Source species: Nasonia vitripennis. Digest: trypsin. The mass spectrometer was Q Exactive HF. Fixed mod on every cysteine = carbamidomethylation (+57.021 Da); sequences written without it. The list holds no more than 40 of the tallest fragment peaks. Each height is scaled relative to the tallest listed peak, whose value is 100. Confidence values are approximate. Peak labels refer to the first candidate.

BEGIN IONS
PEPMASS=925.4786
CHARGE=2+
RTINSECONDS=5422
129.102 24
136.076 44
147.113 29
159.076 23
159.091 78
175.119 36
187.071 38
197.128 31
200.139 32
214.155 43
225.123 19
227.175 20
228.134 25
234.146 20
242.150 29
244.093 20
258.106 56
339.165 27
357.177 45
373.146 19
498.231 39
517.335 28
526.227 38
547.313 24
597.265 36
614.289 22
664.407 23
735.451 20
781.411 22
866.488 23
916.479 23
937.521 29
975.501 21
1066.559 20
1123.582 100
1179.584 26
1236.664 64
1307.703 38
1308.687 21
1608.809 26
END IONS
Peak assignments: y1 (147.113) | y5 (517.335) | y6 (664.407) | y8 (866.488) | y9 (937.521) | y10 (1066.559) | y11 (1123.582) | y12 (1236.664) | y13 (1307.703) | y15 (1608.809) | b2 (242.150) | b3 (357.177) | b5 (614.289) | y1-H2O (129.102) | b2-NH3 (225.123) | b3-H2O (339.165) | b4-NH3 (526.227) | b5-NH3 (597.265) | a2 (214.155) | p-H2O 2+ (916.479) | internal GE-CO (159.076) | internal GE (187.071) | internal LL (227.175) | internal GEA (258.106) | W immonium (159.091)
Top hit: QIDWALGEAMAFGSLLK
Match probability: 99%
Runners-up: none found
Molecular formula: C85H132N20O24S
Share of listed intensity explained: 69%
Bond coverage: 11 of 16
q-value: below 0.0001
Residues the ladder does not order: Q1-I2, M10-A11, G13-L16